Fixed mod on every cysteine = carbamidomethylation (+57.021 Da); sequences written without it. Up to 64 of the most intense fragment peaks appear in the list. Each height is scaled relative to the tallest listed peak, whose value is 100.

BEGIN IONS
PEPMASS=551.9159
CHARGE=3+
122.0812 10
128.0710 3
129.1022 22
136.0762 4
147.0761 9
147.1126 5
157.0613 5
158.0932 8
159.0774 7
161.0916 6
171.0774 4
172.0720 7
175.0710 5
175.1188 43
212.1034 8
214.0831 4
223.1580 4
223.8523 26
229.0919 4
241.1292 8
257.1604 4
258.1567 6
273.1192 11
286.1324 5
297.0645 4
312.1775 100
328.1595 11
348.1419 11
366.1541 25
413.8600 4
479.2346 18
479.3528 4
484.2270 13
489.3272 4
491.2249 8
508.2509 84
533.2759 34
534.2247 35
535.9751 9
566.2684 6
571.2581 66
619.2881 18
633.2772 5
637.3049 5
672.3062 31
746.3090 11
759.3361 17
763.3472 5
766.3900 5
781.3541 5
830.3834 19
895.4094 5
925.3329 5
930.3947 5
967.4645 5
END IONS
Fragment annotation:
  158.09 y1-NH3
  159.08 int(SA)
  172.07 int(GN)
  175.12 y1
  229.09 b2
  286.13 y5^2+
  312.18 y2
  348.14 b3-H2O
  366.15 b3
  479.23 b4
  484.23 y4
  566.27 b5
  571.26 y5
  619.29 b6-H2O
  637.30 b6
  672.31 y6
  759.34 y7
  763.35 b8-H2O
  781.35 b8
  895.41 b9
  930.39 y9
Peptide candidates:
  NNHISASGNSTSGDHR	0.99
Calculated monoisotopic mass: 1652.7251 Da
Mass error: +0.5 ppm
Bonds covered: 13 of 15
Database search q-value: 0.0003
Protein: Low affinity vacuolar monovalent cation/H(+) antiporter (VNX1, P42839)
Species: Saccharomyces cerevisiae
Observed mass: 1652.726 Da
Order not fixed by the main ion series: G13-D14

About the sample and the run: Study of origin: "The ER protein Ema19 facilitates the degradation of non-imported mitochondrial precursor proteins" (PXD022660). The study's record names Chlamydomonas reinhardtii and Saccharomyces cerevisiae. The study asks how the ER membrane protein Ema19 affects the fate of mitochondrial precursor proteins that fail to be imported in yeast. Sample details: material: cell lysate; medium: full medium with 2% glucose; extract: GFP-Trap co-immunoprecipitation, on-bead tryptic digest. enzyme=trypsin. The mass spectrometer was Q Exactive HF. These are deconvoluted peaks, so an ion of higher charge, the precursor included, can appear at its 1+ m/z.